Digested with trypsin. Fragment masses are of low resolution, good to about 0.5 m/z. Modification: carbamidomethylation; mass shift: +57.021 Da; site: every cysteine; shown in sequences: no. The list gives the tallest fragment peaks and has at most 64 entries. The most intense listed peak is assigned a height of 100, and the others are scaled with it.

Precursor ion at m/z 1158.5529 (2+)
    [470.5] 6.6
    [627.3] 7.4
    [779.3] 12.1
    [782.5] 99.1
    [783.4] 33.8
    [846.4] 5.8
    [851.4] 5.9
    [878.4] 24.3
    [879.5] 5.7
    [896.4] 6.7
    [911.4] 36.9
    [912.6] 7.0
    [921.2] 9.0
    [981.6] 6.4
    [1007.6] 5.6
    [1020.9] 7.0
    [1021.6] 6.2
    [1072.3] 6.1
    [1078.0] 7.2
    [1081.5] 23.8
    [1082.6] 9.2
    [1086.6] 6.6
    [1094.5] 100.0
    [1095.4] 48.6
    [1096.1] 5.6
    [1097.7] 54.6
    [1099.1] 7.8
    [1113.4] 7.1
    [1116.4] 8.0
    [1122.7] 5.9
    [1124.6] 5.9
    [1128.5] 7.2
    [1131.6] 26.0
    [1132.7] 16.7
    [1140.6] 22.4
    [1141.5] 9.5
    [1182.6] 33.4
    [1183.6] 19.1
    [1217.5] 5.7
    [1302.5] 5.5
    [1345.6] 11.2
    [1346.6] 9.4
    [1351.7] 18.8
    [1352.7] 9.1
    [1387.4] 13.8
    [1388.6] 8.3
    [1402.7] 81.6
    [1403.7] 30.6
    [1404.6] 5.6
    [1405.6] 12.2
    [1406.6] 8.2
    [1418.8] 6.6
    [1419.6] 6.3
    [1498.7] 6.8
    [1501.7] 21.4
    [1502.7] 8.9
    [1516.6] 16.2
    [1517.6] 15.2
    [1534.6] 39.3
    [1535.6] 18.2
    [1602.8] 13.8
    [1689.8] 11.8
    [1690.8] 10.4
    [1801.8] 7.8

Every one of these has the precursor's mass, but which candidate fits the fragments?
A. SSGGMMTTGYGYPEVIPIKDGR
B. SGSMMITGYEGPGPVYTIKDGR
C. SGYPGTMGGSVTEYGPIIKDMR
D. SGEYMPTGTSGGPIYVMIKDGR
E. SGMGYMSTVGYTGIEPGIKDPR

The answer is SGMGYMSTVGYTGIEPGIKDPR, option E. b and y ions matched to peaks: 2 for A, 2 for B, 4 for C, 5 for D and 15 for E.

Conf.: confident, 99%
Assignments:
mz,ion
627.3,b6
782.5,y7
783.4,y7 M+1
896.4,b9-H2O
911.4,y8
912.6,y8 M+1
1007.6,y9-NH3
1020.9,y19(2+)
1081.5,y10
1082.6,y10 M+1
1086.6,y20(2+)
1116.4,b11-H2O
1182.6,y11
1183.6,y11 M+1
1217.5,b12-H2O
1345.6,y12
1346.6,y12 M+1
1402.7,y13
1403.7,y13 M+1
1405.6,b14
1406.6,b14 M+1
1501.7,y14
1502.7,y14 M+1
1516.6,b15-H2O
1517.6,b15-H2O M+1
1534.6,b15
1535.6,b15 M+1
1602.8,y15
1689.8,y16
1690.8,y16 M+1
1801.8,b18